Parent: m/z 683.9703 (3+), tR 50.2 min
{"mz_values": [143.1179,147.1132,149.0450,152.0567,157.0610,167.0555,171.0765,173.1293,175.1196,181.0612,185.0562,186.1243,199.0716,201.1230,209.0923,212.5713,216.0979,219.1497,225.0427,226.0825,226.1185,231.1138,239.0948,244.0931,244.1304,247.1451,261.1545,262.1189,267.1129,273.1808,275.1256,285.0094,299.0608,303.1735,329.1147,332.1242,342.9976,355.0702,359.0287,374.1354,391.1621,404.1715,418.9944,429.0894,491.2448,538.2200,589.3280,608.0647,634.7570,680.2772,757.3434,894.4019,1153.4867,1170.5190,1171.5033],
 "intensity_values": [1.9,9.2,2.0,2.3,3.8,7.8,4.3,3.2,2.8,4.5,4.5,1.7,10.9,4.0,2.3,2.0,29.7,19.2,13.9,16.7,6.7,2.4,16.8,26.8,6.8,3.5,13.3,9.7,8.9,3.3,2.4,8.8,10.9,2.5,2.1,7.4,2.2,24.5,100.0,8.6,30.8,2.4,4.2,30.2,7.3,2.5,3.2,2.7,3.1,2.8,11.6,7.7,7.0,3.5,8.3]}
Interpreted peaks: b3 = 391.1621; a2 = 216.0979; b2 = 244.0931; b2-H2O = 226.0825; y2 = 261.1545; y6 = 757.3434; y1 = 147.1132; b3-NH3 = 374.1354; y7 = 894.4019; y4 = 491.2448; y9-NH3 = 1153.4867; y2-NH3 = 244.1304; y9 = 1170.5190
Proposed sequence: NEFVFNEFEHHETENK
Confidence: high
Lower-ranked matches: -
Modifications: none
Chemical formula: C91H124N24O31
Intensity explained: 33%
Observed mass: 2048.889 Da
Residues whose order the peaks leave open: N1-E2, V4-E7, F8-E9, H11-E12, T13-E14

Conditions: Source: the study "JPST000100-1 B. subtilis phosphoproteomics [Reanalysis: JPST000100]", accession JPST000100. The sample comes from Bacillus subtilis. Recorded for this sample: extract: phosphopeptide enrichment. The digestion used trypsin. Which instrument? TripleTOF 5600.